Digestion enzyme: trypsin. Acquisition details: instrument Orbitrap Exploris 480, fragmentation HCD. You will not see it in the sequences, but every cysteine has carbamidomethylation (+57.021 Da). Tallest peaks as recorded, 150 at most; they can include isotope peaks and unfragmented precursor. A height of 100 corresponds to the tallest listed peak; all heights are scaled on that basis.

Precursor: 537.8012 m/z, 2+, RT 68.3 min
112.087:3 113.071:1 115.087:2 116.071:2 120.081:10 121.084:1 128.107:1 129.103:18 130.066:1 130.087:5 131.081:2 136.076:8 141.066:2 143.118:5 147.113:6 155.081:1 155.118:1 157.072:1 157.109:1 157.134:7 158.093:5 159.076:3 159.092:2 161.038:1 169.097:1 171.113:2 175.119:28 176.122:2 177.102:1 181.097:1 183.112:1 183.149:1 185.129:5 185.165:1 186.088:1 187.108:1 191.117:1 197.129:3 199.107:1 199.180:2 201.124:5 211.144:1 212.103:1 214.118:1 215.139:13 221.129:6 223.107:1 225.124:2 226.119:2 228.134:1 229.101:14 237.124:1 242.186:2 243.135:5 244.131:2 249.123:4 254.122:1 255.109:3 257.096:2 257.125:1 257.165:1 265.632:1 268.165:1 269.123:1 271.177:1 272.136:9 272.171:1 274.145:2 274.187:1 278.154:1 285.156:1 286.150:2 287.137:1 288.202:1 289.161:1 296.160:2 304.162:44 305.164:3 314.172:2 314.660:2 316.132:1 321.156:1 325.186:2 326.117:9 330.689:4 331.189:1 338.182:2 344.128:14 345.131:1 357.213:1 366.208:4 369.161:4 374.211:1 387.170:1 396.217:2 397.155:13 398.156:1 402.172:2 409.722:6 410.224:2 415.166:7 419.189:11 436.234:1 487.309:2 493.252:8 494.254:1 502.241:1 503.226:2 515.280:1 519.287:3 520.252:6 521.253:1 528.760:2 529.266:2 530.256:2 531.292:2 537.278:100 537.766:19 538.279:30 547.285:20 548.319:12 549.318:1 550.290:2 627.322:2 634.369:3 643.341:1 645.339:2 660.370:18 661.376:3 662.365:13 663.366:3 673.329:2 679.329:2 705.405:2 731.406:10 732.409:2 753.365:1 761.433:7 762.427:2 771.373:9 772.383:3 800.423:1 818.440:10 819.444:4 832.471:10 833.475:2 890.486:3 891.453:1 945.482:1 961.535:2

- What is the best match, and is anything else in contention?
  ELAVNPIYR
Match probability: 0.99

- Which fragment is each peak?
  112.087	imm(R-17)
136.076	imm(Y)
157.109	y1-18
158.093	y1-17
175.119	y1
176.122	y1 isotope
215.139	a2
225.124	b2-18
243.135	b2
285.156	int(AVN)
296.160	b3-18
314.172	b3
321.156	y2-17
325.186	int(NPI)
338.182	y2
374.211	int(PIY)
531.292	y4-17
548.319	y4
549.318	y4 isotope
645.339	y5-17
662.365	y5
663.366	y5 isotope
761.433	y6
832.471	y7
833.475	y7 isotope
Likely co-fragmented peptide: LAANAFLAQR, charge 2, m/z 537.81; its peaks: b2 185.129, y5 634.369, y6 705.405, y7 819.444, y8 890.486